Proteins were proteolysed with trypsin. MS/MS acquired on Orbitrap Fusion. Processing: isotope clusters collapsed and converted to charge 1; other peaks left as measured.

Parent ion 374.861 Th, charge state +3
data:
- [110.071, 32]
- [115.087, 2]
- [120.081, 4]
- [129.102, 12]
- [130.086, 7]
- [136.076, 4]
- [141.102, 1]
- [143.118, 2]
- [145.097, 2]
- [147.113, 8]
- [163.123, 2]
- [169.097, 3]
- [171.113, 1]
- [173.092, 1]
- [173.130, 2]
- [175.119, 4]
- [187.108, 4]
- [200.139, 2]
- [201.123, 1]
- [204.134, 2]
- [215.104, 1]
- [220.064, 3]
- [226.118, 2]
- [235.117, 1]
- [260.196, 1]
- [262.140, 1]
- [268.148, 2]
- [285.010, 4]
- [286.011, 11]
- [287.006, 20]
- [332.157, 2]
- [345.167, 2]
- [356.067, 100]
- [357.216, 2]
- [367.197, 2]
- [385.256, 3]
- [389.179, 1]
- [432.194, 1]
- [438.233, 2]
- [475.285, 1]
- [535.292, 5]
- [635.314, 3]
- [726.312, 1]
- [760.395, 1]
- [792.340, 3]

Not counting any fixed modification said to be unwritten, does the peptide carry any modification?
None to report.

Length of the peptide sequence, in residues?
It has 9 residues.

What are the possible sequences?
HPQYHEALK
Confidence: secure, 99%

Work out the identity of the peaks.
* 147.113 = y1
* 260.196 = y2
* 760.395 = y6
* 235.117 = b2
* 332.157 = b5 2+
* 792.340 = b6
* 432.194 = b7 2+
* 129.102 = y1-H2O
* 130.086 = y1-NH3
* 345.167 = b3-H2O
* 389.179 = internal PQY
* 110.071 = Imm-H
* 136.076 = Imm-Y

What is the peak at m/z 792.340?
For m/z 792.340, the assignment is b6: the first 6 residues (HPQYHE), charge 1+.

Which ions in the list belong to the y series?
y1, y2 and y6.

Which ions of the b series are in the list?
b2, b5, b6 and b7.